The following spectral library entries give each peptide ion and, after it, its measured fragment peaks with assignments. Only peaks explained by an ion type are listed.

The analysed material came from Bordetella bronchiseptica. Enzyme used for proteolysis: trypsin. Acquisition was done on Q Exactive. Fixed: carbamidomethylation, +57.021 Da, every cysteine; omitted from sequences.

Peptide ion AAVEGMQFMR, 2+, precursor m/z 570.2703
101.071,62 Imm-Q
102.055,57 Imm-E
104.053,217 Imm-M
112.087,45 Imm-R-NH3
115.087,203 a2
120.081,999 Imm-F
143.081,221 b2
158.092,65 y1-NH3
175.119,362 y1
242.149,106 b3
286.139,49 int(VEG)
306.159,53 y2
317.126,59 int(GMQ)
436.198,46 y3-NH3
453.228,79 y3
581.285,84 y4
769.347,427 y6
898.388,339 y7
997.453,79 y8
Probability correct: 99%

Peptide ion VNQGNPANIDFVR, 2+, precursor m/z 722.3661
101.071,202 Imm-Q
120.081,67 Imm-F
158.092,59 y1-NH3
175.119,380 y1
186.124,50 a2
197.091,72 b2-NH3
214.118,196 b2
274.187,40 y2
283.139,74 int(NPA)
300.130,155 int(NQG)
325.149,52 b3-NH3
342.176,85 b3
382.168,40 b4-NH3
414.170,43 int(NQGN)
421.255,263 y3
511.253,41 int(PANID)
536.282,114 y4
649.364,85 y5
763.407,174 y6
834.444,99 y7
931.498,999 y8
1045.543,122 y9
1102.562,293 y10
1213.596,41 y11-NH3
1230.621,63 y11
Probability correct: 90%

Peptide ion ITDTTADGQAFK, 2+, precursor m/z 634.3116
101.071,259 Imm-Q
120.081,670 Imm-F
129.103,679 y1-H2O
130.086,287 y1-NH3
147.113,458 y1
187.144,999 a2
197.129,216 b2-H2O
215.139,472 b2
294.181,230 y2
365.219,264 y3
550.298,422 y5
665.321,240 y6
736.362,413 y7
837.410,321 y8
938.450,322 y9
1053.476,346 y10
1154.523,193 y11
Probability correct: 99%

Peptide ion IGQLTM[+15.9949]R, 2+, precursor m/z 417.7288
101.072,554 Imm-Q
112.087,134 Imm-R-NH3
143.118,304 a2
158.092,316 y1-NH3
171.113,306 b2
175.119,875 y1
299.172,158 b3
359.205,314 y3-CH4SO
423.201,212 y3
472.287,294 y4-CH4SO
536.286,240 y4
600.349,197 y5-CH4SO
657.367,999 y6-CH4SO
664.343,102 y5
721.366,347 y6
Probability correct: 99%